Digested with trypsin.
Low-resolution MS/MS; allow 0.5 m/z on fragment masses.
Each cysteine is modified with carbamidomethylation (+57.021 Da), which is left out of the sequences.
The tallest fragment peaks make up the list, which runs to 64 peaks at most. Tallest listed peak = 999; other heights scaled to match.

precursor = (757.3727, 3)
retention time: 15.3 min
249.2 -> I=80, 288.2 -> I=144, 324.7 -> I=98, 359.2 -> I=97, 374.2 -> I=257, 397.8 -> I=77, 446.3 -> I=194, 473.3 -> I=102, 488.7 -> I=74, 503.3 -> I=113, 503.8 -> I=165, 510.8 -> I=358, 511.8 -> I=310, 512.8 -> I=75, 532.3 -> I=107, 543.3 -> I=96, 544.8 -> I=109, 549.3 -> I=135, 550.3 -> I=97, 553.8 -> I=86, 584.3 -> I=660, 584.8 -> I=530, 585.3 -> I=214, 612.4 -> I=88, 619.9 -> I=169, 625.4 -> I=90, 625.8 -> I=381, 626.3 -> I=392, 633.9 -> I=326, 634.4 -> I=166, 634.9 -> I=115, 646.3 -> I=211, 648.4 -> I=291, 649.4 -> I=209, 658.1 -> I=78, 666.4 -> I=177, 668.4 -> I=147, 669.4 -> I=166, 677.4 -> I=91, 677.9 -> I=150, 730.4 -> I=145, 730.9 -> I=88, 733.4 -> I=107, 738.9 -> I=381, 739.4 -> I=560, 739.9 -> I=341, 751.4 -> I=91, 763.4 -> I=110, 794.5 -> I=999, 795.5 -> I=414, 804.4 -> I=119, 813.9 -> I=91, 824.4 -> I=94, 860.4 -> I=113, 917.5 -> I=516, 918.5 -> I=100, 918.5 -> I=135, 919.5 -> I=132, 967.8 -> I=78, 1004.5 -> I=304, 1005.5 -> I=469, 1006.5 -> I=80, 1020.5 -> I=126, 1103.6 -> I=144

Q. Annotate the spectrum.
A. 794.5 = b8, 584.3 = b11++, 917.5 = y8, 795.5 = b8 isotope, 625.8 = y11++, 738.9 = y13++, 510.8 = b10++, 633.9 = b12++, 1004.5 = y9, 648.4 = b7-H2O, 646.3 = y5, 446.3 = b9++, 666.4 = b7, 668.4 = b13-H2O++, 288.2 = y2, 1103.6 = y10, 549.3 = b6-H2O, 1020.5 = b10, 860.4 = y7, 763.4 = b15++, 532.3 = y4, 918.5 = y8 isotope, 677.4 = b13++, 751.4 = precursor-H2O+++, 397.8 = b8++

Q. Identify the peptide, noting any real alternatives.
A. GIHSATVQPEFVSGDVNEDIR
Match confidence: 0.99

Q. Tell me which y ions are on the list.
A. y2, y4, y5, y7, y8, y9, y10, y11 and y13.

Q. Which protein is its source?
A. Vacuolar zinc transporter ZRC1 (ZRC1, P20107), residues 363 to 383.